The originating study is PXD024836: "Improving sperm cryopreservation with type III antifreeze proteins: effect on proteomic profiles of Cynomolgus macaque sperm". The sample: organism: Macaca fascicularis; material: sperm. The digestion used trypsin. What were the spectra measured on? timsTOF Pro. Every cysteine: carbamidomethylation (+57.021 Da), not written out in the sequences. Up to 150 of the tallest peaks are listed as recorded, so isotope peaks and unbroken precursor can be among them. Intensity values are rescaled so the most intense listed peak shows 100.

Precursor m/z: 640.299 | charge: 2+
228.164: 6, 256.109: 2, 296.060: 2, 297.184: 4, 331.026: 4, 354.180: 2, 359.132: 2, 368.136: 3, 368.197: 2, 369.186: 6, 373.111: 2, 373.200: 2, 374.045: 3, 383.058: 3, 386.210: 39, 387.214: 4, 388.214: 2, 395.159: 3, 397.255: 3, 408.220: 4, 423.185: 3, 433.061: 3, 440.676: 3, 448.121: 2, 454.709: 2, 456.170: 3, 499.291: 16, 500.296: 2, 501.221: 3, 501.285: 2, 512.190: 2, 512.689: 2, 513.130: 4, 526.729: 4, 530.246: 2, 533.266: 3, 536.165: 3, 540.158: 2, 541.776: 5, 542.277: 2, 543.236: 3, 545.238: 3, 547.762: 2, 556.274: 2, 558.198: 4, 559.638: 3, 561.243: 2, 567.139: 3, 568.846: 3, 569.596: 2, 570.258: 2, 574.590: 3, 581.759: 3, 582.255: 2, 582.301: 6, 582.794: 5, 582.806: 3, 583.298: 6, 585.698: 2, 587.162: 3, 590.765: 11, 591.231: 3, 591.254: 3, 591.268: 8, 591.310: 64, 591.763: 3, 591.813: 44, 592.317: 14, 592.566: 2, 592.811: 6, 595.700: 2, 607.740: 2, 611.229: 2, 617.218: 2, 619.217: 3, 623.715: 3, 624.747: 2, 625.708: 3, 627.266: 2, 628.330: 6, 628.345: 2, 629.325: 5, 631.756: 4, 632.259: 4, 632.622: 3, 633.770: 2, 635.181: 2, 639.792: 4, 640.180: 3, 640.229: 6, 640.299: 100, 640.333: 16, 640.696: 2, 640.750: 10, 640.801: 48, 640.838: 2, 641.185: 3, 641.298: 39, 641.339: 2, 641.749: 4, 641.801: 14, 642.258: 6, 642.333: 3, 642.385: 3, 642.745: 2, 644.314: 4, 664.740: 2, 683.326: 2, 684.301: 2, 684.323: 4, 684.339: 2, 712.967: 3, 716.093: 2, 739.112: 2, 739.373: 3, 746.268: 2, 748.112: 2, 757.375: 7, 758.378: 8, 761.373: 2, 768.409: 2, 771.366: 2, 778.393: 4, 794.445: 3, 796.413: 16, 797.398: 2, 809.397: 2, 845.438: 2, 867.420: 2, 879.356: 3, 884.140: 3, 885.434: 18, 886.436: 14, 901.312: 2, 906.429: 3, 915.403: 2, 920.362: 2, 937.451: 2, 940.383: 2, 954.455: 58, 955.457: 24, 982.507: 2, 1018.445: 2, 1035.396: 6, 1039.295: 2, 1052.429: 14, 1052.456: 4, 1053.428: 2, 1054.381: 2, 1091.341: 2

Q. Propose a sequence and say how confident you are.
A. VKS(ph)QEEIPNR (confidence 99%)

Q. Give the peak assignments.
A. 386.210 y3, 499.291 y4, 628.330 y5, 757.375 y6, 885.434 y7, 1052.429 y8, 590.765 y9(2+), 395.159 b3, 368.197 y3-18, 369.186 y3-17, 739.373 y6-18, 867.420 y7-18, 954.455 y8-98, 1035.396 y8-17, 541.776 y9-98(2+), 581.759 y9-18(2+), 683.326 b6-98, 796.413 b7-98, 591.310 p-98(2+), 640.299 p(2+), 296.060 int. S(ph)Q, 387.214 y3 isotope, 388.214 y3 2nd isotope, 500.296 y4 isotope, 542.277 y9-98(2+) isotope, 582.255 y9-18(2+) isotope, 591.268 y9(2+) isotope, 591.813 p-98(2+) isotope, 592.317 p-98(2+) 2nd isotope, 886.436 y7 isotope, 955.457 y8-98 isotope, 1053.428 y8 isotope

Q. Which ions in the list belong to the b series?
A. b3.